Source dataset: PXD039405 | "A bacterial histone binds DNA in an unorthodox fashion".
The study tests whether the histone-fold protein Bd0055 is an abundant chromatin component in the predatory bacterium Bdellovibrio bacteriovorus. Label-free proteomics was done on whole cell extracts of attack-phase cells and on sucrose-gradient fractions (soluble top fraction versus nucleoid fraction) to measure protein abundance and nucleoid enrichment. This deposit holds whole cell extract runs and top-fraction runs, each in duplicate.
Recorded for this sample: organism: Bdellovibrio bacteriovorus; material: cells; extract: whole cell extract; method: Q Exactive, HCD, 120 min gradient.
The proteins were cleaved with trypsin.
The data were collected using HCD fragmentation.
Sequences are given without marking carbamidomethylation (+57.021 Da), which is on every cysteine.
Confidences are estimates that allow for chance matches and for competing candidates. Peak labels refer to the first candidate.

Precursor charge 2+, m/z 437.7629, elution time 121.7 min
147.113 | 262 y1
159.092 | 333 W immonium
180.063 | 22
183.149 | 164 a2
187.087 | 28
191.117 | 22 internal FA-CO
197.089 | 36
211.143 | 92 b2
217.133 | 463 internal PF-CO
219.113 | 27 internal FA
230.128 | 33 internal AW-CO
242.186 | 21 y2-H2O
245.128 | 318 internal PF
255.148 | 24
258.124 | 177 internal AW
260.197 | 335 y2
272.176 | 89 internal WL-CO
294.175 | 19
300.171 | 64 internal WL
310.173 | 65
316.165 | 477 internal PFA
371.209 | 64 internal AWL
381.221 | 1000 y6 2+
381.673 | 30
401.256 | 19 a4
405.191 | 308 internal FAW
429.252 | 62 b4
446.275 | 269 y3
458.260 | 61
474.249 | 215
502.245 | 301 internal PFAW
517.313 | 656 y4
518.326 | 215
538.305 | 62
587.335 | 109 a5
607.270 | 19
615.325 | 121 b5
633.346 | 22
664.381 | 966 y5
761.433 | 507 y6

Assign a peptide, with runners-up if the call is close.
#1 LPFAWLK (almost certain)

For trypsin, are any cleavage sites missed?
The peptide contains none.